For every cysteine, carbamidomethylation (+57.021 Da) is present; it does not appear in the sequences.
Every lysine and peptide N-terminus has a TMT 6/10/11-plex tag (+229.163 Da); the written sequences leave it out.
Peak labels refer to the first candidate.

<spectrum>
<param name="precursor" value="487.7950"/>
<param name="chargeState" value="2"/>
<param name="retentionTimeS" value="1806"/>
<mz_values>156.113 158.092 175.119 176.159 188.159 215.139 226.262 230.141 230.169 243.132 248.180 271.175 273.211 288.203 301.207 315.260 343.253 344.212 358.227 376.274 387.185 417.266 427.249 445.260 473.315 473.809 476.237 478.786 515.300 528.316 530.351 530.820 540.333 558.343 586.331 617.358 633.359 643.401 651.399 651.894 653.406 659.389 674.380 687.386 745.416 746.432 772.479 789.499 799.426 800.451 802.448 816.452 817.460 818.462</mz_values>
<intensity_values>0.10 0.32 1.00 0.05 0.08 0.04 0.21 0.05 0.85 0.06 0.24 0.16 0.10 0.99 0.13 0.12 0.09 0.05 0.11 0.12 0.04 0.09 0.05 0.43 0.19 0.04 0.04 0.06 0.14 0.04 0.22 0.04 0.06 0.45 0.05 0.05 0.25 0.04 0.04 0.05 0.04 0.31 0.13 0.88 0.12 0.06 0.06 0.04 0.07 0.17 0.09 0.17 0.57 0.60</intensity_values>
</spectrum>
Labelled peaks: 175.12: y1 +R; 288.20: y2 +L; 617.36: y5 +SLE; 674.38: y6 +G; 301.21: b1 +A; 358.23: b2 +G; 445.26: b3 +S; 558.34: b4 +L; 687.39: b5 +E; 158.09: y1-NH3; 271.18: y2-NH3; 427.25: b3-H2O; 540.33: b4-H2O; 273.21: a1; 417.27: a3; 530.35: a4; 659.39: a5; 478.79: prec-H2O^2+; 215.14: int LE-CO; 243.13: int LE; 387.19: int GSLE; 230.17: tag ion
Candidate peptides:
1) AGSLELR	95%
Monoisotopic mass: 973.5759 Da | Precursor error: -0.5 ppm | Share of listed intensity explained: 62% | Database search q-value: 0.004 | Precursor neutral mass: 973.575 Da | Order not fixed by the main ion series: none

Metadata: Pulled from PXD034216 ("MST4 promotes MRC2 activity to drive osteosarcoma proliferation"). The origin of the sample is Homo sapiens. Experimental condition: strain: SaOS-2; material: osteosarcoma cells; tmt mix: MST4 overexpression and empty vector control, three replicates each. Digestion protease: trypsin. MS/MS on Orbitrap Fusion, fragmentation by HCD.